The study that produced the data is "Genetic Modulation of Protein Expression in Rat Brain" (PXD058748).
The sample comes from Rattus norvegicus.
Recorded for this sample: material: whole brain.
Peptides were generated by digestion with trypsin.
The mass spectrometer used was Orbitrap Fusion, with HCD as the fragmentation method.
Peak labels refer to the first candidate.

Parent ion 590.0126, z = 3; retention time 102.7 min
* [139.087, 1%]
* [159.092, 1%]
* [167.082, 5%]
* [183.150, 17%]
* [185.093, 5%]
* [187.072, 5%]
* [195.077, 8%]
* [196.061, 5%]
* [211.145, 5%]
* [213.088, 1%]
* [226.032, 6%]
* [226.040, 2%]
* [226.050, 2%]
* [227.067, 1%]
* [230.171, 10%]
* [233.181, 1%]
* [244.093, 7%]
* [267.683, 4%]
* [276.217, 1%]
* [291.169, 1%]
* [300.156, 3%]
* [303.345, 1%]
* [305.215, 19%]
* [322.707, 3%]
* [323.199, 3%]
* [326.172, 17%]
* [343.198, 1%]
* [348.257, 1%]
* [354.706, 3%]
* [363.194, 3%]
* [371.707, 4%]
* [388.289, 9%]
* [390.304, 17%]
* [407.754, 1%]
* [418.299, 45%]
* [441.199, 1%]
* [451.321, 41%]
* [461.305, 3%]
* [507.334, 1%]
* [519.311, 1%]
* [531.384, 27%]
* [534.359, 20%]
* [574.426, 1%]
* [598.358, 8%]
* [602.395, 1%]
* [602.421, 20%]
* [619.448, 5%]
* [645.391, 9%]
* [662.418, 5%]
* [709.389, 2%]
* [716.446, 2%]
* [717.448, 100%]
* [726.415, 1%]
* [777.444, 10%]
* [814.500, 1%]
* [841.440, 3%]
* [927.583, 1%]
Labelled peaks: 183.150 PL-CO internal; 185.093 DP-CO internal; 187.072 AD internal; 211.145 PL internal; 213.088 DP internal; 244.093 DQ internal; 291.169 y2-NH3++; 300.156 LAD internal; 305.215 cleaved tag; 326.172 DPL internal; 390.304 a1+; 418.299 b1+; 441.199 DPLD internal; 451.321 y1+; 531.384 b2+; 534.359 y2-CH4SO+; 574.426 a3+; 598.358 y2+; 602.421 b3+; 662.418 y3-CH4SO+; 709.389 y3-NH3+; 717.448 b4+; 726.415 y3+; 777.444 y4-CH4SO+; 814.500 b5+; 841.440 y4+; 927.583 b6+
Sequence: (+304.21)-ILADPLDQM(+15.99)K(+304.21)
How sure: 99%
Calculated monoisotopic mass: 1767.0098 Da; Bonds covered: 9 of 9; Protein: Reticulon-1 (Rtn1, Q64548); Protein positions: 179-188; Measured neutral mass: 1767.016 Da